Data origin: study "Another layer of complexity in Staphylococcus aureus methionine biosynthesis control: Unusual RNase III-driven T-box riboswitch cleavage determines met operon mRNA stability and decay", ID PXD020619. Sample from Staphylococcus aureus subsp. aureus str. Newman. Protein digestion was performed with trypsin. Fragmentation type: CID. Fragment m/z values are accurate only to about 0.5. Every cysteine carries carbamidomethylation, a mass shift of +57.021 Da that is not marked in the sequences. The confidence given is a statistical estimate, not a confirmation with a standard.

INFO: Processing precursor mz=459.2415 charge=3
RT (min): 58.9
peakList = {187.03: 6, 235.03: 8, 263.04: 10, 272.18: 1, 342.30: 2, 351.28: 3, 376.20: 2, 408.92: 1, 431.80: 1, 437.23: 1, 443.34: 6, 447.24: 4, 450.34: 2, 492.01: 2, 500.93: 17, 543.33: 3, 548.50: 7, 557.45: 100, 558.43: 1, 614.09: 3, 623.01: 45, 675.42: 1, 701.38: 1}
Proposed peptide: MMIALDGTPNKGK
P(correct): 0.99
Mods: none | Calculated monoisotopic mass: 1374.6999 Da | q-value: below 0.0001 | Source protein: Enolase (eno, A6QF85) | Residues: 95-107 | Protein's organism: Staphylococcus aureus | Measured neutral mass: 1374.703 Da | Stretches of unproven order: L5-D6, G7-T8, P9-K13
Peak labels:
mz,ion
557.45,y11 2+
623.01,y12 2+
500.93,y10 2+
263.04,b2
235.03,a2
548.50,y11-H2O 2+
187.03,y2-NH3
447.24,b4
543.33,y5
614.09,y12-H2O 2+
351.28,y7 2+
342.30,y7-H2O 2+
376.20,b3
701.38,y7